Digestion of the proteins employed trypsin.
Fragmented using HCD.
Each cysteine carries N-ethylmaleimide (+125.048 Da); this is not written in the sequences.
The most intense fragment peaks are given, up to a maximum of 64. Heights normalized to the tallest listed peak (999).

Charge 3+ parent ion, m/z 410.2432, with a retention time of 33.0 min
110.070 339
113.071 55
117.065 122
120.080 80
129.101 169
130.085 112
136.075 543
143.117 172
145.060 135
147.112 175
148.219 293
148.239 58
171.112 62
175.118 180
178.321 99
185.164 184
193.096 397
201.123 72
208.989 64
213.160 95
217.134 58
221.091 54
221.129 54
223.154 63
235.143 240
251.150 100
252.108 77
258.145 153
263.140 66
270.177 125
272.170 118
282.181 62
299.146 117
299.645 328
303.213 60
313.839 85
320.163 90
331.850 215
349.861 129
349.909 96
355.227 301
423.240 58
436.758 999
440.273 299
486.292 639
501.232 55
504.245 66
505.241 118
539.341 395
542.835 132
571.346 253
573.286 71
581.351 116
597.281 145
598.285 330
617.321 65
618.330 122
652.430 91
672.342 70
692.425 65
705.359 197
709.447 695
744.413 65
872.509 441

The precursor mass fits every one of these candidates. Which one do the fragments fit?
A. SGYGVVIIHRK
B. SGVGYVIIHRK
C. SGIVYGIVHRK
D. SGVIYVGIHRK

C

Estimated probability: 0.99
Peak annotations: y(7)++ at 436.758; y(6) at 709.447; y(8)++ at 486.292; imm(Y) at 136.075; y(7) at 872.509; internal YG-CO at 193.096; y(4) at 539.341; imm(H) at 110.070; y(6)++ at 355.227; y(3) at 440.273; y(10)++ at 571.346; internal VY-CO at 235.143; internal IV-CO at 185.164; y(1) at 147.112; internal GI-CO at 143.117; y(1)-H2O at 129.101; b(3) at 258.145; b(2) at 145.060; y(9)++ at 542.835; y(4)++ at 270.177; a(2) at 117.065; y(1)-NH3 at 130.085; internal IV at 213.160; y(5) at 652.430; internal VY at 263.140; y(6)-NH3 at 692.425; internal GI at 171.112; y(2) at 303.213; internal YG at 221.091